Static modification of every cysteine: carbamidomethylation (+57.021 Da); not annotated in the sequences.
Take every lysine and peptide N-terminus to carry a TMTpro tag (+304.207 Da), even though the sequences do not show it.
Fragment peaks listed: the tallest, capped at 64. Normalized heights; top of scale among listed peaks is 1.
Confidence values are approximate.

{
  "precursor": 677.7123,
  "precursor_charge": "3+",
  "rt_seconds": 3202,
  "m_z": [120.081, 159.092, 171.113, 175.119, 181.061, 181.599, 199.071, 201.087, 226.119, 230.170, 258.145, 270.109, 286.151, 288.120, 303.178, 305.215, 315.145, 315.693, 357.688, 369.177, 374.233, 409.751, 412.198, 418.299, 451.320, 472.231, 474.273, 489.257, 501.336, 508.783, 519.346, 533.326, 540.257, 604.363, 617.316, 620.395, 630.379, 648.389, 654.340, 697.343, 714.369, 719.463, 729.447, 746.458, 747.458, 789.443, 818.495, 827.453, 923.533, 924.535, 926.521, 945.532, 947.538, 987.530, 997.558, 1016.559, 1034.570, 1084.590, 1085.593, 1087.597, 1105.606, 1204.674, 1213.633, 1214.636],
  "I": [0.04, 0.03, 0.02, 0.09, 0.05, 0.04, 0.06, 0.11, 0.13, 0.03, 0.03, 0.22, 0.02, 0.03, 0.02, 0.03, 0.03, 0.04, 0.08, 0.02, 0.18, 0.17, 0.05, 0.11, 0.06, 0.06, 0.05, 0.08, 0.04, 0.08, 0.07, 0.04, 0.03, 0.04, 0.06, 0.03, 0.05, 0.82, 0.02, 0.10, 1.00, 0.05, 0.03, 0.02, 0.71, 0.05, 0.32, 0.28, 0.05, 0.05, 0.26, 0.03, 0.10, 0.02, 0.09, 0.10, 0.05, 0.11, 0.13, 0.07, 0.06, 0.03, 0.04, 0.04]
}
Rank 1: LTEVAESAVIPQWQR (secure, 99%)
Modified residues: only the fixed ones
Chemical formula: C85[13C]7H148N22[15N]2O27
Calculated mass: 2030.1121 Da
Cleavages seen: 14 of 14
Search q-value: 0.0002
Protein match: Alanine--tRNA ligase, mitochondrial (Aars2, Q14CH7)
Observed mass: 2030.115 Da
Fragment matches: 714.369: y5, 648.389: b3, 747.458: b4, 818.495: b5, 827.453: y6, 926.521: y7, 270.109: AES-18 internal, 226.119: PQ internal, 1085.593: y9 iso1, 1084.590: y9, 201.087: AE internal, 418.299: b1, 947.538: b6, 1016.559: b7-18, 697.343: y5-17, 997.558: y8, 175.119: y1, 357.688: y5(2+), 489.257: y3, 1087.597: b8-18, 519.346: b2, 617.316: y4, 1105.606: b8, 472.231: y3-17, 1034.570: b7, 719.463: a4, 630.379: b3-18, 412.198: PQW internal, 1214.636: y10 iso1, 1213.633: y10, 501.336: b2-18, 305.215: whole tag, 620.395: a3, 540.257: PQWQ internal, 258.145: SAV internal, 729.447: b4-18, 159.092: imm(W), 1204.674: b9, 288.120: AES internal, 315.145: QW internal, 303.178: y2, 171.113: VA internal, 286.151: y2-17

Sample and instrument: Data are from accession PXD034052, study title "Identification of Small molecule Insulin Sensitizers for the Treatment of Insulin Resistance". The biological material was derived from Mus musculus. Conditions of this sample: multiplex: pooled TMTpro-16plex channels of mixed experimental conditions. The proteins were cleaved with trypsin. Acquired on Orbitrap Eclipse with HCD.